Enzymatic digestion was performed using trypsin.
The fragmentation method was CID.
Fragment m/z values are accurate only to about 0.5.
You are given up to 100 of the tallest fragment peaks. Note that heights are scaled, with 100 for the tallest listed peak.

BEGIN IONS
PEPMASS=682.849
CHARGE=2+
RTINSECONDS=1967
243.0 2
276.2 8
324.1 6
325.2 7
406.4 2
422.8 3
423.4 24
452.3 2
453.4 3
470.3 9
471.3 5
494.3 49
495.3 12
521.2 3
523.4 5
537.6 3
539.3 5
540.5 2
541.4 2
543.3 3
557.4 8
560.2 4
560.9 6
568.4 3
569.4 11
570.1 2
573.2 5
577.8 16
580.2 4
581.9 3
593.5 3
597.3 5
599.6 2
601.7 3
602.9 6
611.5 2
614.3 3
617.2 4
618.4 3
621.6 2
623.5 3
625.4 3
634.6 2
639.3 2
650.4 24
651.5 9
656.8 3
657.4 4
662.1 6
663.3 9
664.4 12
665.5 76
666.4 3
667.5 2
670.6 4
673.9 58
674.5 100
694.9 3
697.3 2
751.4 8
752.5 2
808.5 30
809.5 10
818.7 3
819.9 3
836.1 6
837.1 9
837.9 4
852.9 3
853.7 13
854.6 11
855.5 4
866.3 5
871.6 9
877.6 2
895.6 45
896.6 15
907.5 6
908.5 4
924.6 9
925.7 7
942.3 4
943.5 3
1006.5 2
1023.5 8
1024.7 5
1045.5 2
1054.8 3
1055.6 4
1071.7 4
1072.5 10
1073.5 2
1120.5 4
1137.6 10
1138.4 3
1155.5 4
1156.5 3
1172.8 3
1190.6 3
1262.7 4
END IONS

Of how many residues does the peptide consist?
Number of residues: 13.

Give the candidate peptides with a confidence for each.
LNNQSGTGVAFTR - 99%

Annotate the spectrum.
276.2 → y2
325.2 → b3-17
423.4 → y3
452.3 → b4-18
453.4 → b4-17
470.3 → b4
494.3 → y4
495.3 → y4 isotope
539.3 → b5-18
557.4 → b5
569.4 → y11(2+)
593.5 → y5
597.3 → b6-17
614.3 → b6
650.4 → y6
651.5 → y6 isotope
673.9 → precursor-18(2+)
697.3 → b7-18
751.4 → y7
752.5 → y7 isotope
808.5 → y8
809.5 → y8 isotope
877.6 → y9-18
895.6 → y9
896.6 → y9 isotope
924.6 → b10-18
1006.5 → y10-17
1023.5 → y10
1024.7 → y10 isotope
1072.5 → b11-17
1073.5 → b11-17 isotope
1137.6 → y11
1138.4 → y11 isotope
1190.6 → b12

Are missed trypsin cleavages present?
Missed sites: 0.